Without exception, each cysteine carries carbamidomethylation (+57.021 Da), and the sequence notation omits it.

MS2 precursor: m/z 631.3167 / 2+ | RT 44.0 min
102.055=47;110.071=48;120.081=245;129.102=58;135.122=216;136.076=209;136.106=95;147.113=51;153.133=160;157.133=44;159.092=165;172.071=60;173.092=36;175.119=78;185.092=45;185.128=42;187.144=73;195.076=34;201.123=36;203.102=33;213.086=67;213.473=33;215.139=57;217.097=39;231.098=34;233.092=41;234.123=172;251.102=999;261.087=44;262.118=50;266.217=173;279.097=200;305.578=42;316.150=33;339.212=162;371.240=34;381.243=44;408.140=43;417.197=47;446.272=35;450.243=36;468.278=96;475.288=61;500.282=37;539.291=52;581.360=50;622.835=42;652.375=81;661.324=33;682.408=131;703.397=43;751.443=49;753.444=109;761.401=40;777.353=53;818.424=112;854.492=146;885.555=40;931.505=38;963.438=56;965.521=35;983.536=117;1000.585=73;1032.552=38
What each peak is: 153.133 y1 +K[Label:13C(6)]; 266.217 y2 +I; 381.243 y3 +D; 468.278 y4 +S; 581.360 y5 +L; 682.408 y6 +T; 753.444 y7 +A; 854.492 y8 +T; 983.536 y9 +E; 279.097 b2 +DY; 408.140 b3 +E; 135.122 y1-H2O; 136.106 y1-NH3; 965.521 y9-H2O; 261.087 b2-H2O; 251.102 a2; 173.092 internal TA; 187.144 internal TL-CO; 201.123 internal LS; 203.102 internal ET-CO; 213.086 internal ET-H2O; 215.139 internal TL; 231.098 internal ET; 316.150 internal LSD; 417.197 internal TLSD; 102.055 E immonium; 136.076 Y immonium
Candidate: DYETATLSDIK[Label:13C(6)], probability 99%
Modified residues: a heavy SILAC label on K11; Chemical formula: C48[13C]6H86N12O22; Explained intensity: 58%; Source protein: Alpha-actinin-4 (Actn4, P57780); Location: 441-451; Taxon: Mus musculus; Observed mass: 1260.619 Da

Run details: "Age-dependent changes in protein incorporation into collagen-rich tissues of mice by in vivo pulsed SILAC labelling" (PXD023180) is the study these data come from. The sample material stems from Mus musculus. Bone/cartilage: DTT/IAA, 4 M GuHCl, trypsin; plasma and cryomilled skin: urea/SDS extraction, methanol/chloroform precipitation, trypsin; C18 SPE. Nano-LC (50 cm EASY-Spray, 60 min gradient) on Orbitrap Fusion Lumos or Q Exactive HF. Recorded for this sample: treatment: pulsed SILAC heavy lysine diet. Enzyme: trypsin. Fragmentation = HCD.